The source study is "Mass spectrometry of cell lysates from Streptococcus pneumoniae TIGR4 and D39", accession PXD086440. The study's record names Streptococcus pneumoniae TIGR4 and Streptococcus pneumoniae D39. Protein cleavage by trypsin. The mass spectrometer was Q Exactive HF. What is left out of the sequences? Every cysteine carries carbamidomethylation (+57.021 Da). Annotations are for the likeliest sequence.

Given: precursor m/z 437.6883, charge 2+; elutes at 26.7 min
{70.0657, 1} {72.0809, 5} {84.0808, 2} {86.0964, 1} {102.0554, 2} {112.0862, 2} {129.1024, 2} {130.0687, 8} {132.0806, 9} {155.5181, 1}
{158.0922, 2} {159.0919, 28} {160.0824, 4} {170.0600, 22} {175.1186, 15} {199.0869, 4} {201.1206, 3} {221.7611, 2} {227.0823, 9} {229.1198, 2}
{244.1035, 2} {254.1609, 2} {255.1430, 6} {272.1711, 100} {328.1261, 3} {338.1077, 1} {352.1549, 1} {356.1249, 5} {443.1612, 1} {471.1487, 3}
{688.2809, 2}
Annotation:
175.1186  y1 +R
272.1711  y2 +P
688.2809  y6
244.1035  b2 +WG
158.0922  y1-17
254.1609  y2-18
255.1430  y2-17
70.0657  immonium P
102.0554  immonium E
112.0862  immonium R-17
159.0919  immonium W
Assignment: WGEDDPR
Est. probability: 0.98
Lower-ranked matches: none close
Modified residues: none
Precursor error: +0.4 ppm
Cleavages seen: 4 of 6
Protein match: Formate acetyltransferase (pflB, A0A0H2ZQE4)
Residues: 568-574
Measured neutral mass: 873.362 Da